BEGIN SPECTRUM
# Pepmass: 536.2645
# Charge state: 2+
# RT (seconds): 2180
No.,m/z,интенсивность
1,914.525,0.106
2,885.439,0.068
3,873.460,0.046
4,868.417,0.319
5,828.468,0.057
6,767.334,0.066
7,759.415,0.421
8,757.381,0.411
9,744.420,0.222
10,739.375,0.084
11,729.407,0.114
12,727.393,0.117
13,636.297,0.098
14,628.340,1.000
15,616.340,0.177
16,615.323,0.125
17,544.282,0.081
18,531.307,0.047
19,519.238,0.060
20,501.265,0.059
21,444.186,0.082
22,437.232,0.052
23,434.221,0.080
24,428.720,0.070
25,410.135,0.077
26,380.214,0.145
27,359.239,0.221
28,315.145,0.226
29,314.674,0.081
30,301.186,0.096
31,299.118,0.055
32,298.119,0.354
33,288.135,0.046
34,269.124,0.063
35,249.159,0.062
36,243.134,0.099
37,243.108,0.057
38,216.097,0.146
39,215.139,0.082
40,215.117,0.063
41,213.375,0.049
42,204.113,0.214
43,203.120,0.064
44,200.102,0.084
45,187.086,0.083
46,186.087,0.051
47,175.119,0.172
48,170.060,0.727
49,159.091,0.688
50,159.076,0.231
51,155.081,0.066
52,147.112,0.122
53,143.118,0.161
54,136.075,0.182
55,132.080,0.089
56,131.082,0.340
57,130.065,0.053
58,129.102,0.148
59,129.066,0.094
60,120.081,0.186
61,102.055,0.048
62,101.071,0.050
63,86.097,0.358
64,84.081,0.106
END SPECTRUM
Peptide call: WQEPGDIAR, near certain
Modified residues: none | Formula: C47H70N14O15 | Share of listed intensity explained: 42% | Bond coverage: 5 of 8 | Precursor neutral mass: 1070.514 Da | Order taken from the database: P4-D6, I7-A8
Peaks accounted for: 175.119 [y1], 359.239 [y3], 628.340 [y6], 314.674 [y6^2], 757.381 [y7], 885.439 [y8], 315.145 [b2], 444.186 [b3], 739.375 [y7-H2O], 868.417 [y8-NH3], 434.221 [y8-H2O^2], 298.119 [b2-NH3], 155.081 [internal PG], 86.097 [immonium L/I], 101.071 [immonium Q], 102.055 [immonium E], 159.091 [immonium W]

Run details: Source organism: Maribacter sp. MAR_2009_72. Conditions of this sample: strain: MAR_2009_72 (DSM 29384); material: cells; medium: HaHa_100V with 0.3 g/L casamino acids; treatment: galactose; dose: 2 g/L; time: harvest at OD600 0.25. The proteins had been digested by trypsin. Acquisition details: instrument Q Exactive HF, fragmentation HCD.